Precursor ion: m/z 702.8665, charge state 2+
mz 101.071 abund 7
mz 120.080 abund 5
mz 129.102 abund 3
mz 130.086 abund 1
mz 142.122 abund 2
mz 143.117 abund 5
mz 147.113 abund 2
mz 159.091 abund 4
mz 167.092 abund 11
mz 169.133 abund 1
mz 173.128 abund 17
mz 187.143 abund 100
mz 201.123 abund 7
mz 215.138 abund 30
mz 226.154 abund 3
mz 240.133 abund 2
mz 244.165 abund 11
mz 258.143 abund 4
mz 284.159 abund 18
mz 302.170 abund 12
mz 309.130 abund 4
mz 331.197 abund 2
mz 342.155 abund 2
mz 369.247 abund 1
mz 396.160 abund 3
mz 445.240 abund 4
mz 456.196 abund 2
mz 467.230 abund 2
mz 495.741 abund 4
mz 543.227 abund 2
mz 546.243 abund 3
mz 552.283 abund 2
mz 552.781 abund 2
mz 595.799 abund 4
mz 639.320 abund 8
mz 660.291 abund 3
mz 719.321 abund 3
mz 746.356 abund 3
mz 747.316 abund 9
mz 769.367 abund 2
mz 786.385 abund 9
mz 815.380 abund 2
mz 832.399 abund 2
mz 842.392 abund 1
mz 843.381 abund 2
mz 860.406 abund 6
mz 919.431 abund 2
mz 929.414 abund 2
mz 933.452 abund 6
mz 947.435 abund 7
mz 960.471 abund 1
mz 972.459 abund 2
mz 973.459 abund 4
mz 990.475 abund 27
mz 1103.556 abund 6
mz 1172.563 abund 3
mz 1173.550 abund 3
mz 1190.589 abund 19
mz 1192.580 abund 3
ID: TLSLGFFH[Carbamidomethyl]NSPK
Conf.: good, 90%
Alternative assignments: none close
PTMs: carbamidomethylation on H8; Chemical formula: C65H97N17O18; Matched intensity: 79%; Precursor neutral mass: 1403.718 Da; Order taken from the database: T1-L2
What each peak is: Imm-F = 120.080, y1-H2O = 129.102, y1-NH3 = 130.086, y1 = 147.113, LS-CO internal = 173.128, a2 = 187.143, LS internal = 201.123, b2 = 215.138, y2-H2O = 226.154, SLG-H2O internal = 240.133, y2 = 244.165, SLG internal = 258.143, b3-H2O = 284.159, b3 = 302.170, H[Carbamidomethyl]N internal = 309.130, y3 = 331.197, FH[Carbamidomethyl] internal = 342.155, H[Carbamidomethyl]NS internal = 396.160, y4 = 445.240, FH[Carbamidomethyl]N internal = 456.196, y7++ = 467.230, y8++ = 495.741, FH[Carbamidomethyl]NS internal = 543.227, GFFH[Carbamidomethyl] internal = 546.243, y9++ = 552.283, y9++ 13C = 552.781, y10++ = 595.799, y5 = 639.320, y6-NH3 = 769.367, y6 = 786.385, y7 = 933.452, y8-H2O = 972.459, y8 = 990.475, y9 = 1103.556, y10 = 1190.589

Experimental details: Species: Mus musculus. The digest was prepared with trypsin. MS instrument: Q Exactive HF | fragmentation: HCD.